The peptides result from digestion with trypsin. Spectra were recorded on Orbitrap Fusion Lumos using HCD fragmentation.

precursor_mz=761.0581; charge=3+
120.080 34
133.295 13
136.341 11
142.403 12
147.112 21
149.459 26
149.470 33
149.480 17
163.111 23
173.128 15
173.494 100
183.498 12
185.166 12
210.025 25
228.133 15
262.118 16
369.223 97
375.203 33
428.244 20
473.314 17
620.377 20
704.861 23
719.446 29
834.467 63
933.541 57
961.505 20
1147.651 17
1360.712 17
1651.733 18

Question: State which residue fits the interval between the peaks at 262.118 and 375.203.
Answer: A residue mass of 113.084, that of leucine or isoleucine (L/I), matches the observed gap of 113.085.

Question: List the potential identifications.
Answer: {"FNLLESAETEDVVDVFQVVK": "very high"}

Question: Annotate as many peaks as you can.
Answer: [(147.112, "y1"), (173.128, "y3(2+)"), (473.314, "y4"), (620.377, "y5"), (719.446, "y6"), (834.467, "y7"), (933.541, "y8"), (1147.651, "y10"), (262.118, "b2"), (375.203, "b3"), (1360.712, "y12-NH3"), (228.133, "int(NL)"), (120.080, "Imm-F")]

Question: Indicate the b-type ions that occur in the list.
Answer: b2 and b3.